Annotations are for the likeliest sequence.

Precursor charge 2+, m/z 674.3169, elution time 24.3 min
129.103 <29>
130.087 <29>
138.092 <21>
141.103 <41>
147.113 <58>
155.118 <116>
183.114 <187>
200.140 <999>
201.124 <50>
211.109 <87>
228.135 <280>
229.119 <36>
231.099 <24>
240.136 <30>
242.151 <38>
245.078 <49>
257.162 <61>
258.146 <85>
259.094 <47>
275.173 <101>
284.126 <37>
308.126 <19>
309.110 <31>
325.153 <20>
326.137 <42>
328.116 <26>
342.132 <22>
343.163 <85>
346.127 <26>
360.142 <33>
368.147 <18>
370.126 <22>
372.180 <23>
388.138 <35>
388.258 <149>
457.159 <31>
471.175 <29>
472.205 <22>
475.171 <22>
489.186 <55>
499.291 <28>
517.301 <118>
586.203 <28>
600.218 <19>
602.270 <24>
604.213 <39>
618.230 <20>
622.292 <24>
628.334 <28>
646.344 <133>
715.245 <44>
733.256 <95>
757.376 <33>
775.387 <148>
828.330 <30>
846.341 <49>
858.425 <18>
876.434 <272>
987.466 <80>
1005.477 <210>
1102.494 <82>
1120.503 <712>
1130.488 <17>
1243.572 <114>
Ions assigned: y1-H2O (129.103) | y1-NH3 (130.087) | y1 (147.113) | a2 (200.140) | LD-CO internal (201.124) | b2-NH3 (211.109) | b2 (228.135) | LD internal (229.119) | ET internal (231.099) | LQ internal (242.151) | DE internal (245.078) | y2-H2O (257.162) | y2-NH3 (258.146) | EE internal (259.094) | y2 (275.173) | b3-H2O (325.153) | b3-NH3 (326.137) | DET-H2O internal (328.116) | ETE-H2O internal (342.132) | b3 (343.163) | DET internal (346.127) | ETE internal (360.142) | EEE-H2O internal (370.126) | EEL internal (372.180) | EEE internal (388.138) | y3 (388.258) | b4 (472.205) | DETE internal (475.171) | ETEE internal (489.186) | y4-H2O (499.291) | y4 (517.301) | y5-H2O (628.334) | y5 (646.344) | y6-H2O (757.376) | y6 (775.387) | y7-H2O (858.425) | y7 (876.434) | y8-H2O (987.466) | y8 (1005.477) | y9-H2O (1102.494) | y9 (1120.503)
Ranking:
1) NLDETEEELQK (very strong)
Molecular formula: C55H90N14O25
Theoretical neutral mass: 1346.6202 Da
Matched intensity: 81%
Precursor neutral mass: 1346.619 Da
Residues whose order the peaks leave open: N1-L2

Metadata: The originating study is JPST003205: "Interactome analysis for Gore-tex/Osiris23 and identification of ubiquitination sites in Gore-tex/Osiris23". Source species: Drosophila melanogaster. Protein digestion was performed with trypsin.